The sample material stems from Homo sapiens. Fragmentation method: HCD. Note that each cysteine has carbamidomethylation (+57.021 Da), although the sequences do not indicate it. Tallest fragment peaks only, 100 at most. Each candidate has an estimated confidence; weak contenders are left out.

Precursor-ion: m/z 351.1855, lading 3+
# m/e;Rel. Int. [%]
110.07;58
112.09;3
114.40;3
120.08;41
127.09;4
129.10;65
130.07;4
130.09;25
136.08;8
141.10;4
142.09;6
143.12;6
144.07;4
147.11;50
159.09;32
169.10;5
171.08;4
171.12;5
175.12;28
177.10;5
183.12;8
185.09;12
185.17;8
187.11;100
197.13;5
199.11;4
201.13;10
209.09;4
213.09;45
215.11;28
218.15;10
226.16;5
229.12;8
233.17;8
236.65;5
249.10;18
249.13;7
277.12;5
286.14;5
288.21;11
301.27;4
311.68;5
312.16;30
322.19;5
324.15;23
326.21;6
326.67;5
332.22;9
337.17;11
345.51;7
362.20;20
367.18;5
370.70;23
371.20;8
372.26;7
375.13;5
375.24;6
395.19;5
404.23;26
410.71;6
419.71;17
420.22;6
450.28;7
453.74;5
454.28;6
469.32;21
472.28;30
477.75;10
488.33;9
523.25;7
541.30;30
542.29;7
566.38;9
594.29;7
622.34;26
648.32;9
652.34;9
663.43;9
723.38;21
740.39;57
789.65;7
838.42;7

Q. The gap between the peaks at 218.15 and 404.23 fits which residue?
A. It works out to 186.08, which fits tryptophan (W) (residue mass 186.08).

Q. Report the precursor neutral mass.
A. Taking the proton mass 1.00728 off the m/z and then multiplying by 3 gives 1050.535 Da.

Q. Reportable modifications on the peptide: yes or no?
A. No modifications to list.

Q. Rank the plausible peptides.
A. PDVAQHWAK, 0.99

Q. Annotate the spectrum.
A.
H immonium	110.07
y1-H2O	129.10
y1-NH3	130.09
y1	147.11
W immonium	159.09
a2	185.09
y2-NH3	201.13
b2	213.09
y2	218.15
internal-DVA	286.14
b3	312.16
y5-NH3++	326.67
internal-AQH	337.17
precursor-NH3+++	345.51
y6++	370.70
y3	404.23
y8++	477.75
internal-AQHW	523.25
y4	541.30
b6	648.32
y6	740.39

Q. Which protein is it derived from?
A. NF-kappa-B inhibitor-interacting Ras-like protein 2 (NKIRAS2, Q9NYR9), residues 132 to 140.

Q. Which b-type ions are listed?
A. b2, b3 and b6.

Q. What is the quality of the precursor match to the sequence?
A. The calculated value is m/z 351.1822, and the resulting error is +9.5 ppm.

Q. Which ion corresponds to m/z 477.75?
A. You are looking at y8++ at m/z 477.75, which corresponds to the last 8 residues (DVAQHWAK), charge 2+.